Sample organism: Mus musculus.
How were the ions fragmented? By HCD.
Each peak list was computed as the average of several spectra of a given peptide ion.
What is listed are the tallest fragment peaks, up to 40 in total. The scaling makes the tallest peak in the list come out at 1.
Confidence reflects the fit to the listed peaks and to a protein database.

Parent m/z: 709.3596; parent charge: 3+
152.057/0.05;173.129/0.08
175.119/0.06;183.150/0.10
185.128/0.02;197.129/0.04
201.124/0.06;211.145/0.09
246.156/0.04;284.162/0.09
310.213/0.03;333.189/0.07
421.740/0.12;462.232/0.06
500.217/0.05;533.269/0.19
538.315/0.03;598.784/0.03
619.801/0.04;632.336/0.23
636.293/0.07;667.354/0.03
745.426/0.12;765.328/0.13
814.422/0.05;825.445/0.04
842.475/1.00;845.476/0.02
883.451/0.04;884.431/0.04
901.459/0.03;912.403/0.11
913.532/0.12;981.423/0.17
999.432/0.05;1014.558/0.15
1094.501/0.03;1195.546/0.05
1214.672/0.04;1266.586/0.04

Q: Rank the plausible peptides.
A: ARS[+79.9663]IQEFSLTAPLVAESAR, 0.99

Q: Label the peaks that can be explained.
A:
m/z 173.129: internal SL-CO
m/z 175.119: y(1)
m/z 183.150: internal PL-CO
m/z 201.124: internal SL
m/z 211.145: internal PL
m/z 246.156: y(2)
m/z 310.213: internal PLV
m/z 333.189: y(3)
m/z 421.740: y(8)++
m/z 462.232: y(4)
m/z 500.217: b(8)++
m/z 533.269: y(5)
m/z 538.315: b(5)-H3PO4
m/z 598.784: b(10)-NH3++
m/z 632.336: y(6)
m/z 636.293: b(5)
m/z 667.354: b(6)-H3PO4
m/z 745.426: y(7)
m/z 765.328: b(6)
m/z 814.422: b(7)-H3PO4
m/z 825.445: y(8)-NH3
m/z 842.475: y(8)
m/z 901.459: b(8)-H3PO4
m/z 912.403: b(7)
m/z 981.423: b(8)-H2O
m/z 999.432: b(8)
m/z 1014.558: y(10)
m/z 1094.501: b(9)-H2O
m/z 1195.546: b(10)-H2O
m/z 1214.672: y(12)
m/z 1266.586: b(11)-H2O

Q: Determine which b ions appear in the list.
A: b5, b6, b7 and b8.

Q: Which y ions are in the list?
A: y1, y2, y3, y4, y5, y6, y7, y8, y10 and y12.